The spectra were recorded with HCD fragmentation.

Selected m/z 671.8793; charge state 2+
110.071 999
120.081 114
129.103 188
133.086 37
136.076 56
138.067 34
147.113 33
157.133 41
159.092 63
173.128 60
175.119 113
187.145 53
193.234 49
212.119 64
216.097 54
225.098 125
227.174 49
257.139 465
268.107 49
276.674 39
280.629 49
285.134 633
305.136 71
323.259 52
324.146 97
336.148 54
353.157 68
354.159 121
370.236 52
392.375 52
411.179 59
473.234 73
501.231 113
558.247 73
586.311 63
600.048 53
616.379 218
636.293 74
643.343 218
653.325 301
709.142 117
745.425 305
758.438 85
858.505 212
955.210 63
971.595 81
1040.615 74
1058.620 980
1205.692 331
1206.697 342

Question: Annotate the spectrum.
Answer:
175.119	y1
616.379	y5
745.425	y6
858.505	y7
971.595	y8
1058.620	y9
1205.692	y10
285.134	b2
1040.615	y9-H2O
354.159	b3-H2O
257.139	a2
227.174	internal LL
110.071	imm H
120.081	imm F
1206.697	y10 isotope

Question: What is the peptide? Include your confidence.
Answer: {"HFSLLESILQR": "99%"}